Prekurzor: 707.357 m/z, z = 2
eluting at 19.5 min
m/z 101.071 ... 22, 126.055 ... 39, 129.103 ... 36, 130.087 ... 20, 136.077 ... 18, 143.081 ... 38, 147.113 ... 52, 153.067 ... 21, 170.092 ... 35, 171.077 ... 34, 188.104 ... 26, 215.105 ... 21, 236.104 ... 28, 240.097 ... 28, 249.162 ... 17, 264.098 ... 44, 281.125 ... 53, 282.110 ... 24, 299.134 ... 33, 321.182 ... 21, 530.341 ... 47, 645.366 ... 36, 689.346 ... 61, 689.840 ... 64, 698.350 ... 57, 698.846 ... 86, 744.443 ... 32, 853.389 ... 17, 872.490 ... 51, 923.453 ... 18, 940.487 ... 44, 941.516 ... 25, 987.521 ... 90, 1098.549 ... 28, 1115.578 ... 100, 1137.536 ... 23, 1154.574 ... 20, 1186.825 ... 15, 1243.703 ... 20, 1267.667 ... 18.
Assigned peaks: y1 (147.113); y4 (530.341); y5 (645.366); y7 (872.490); y8 (987.521); y9 (1115.578); b1 (171.077); b2 (299.134); y1-H2O (129.103); y1-NH3 (130.087); y9-NH3 (1098.549); b2-H2O (281.125); b2-NH3 (282.110); a1 (143.081); precursor-H2O(2+) (698.350); precursor-NH3(2+) (698.846); int(VD) (215.105); imm Q (101.071)
Proposed sequence: [Acetyl]-QQQDQVDRNIK (firm)
Mods: acetylation on the N-terminus
From protein: Non-POU domain-containing octamer-binding protein (NONO, Q15233)
Position in protein: 280-290
Species: Homo sapiens
Measured neutral mass: 1412.699 Da
Residues the ladder does not order: Q5-V6, R8-I10

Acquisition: Origin (species): Homo sapiens. Proteins were cut into peptides with trypsin. Fragmentation: HCD.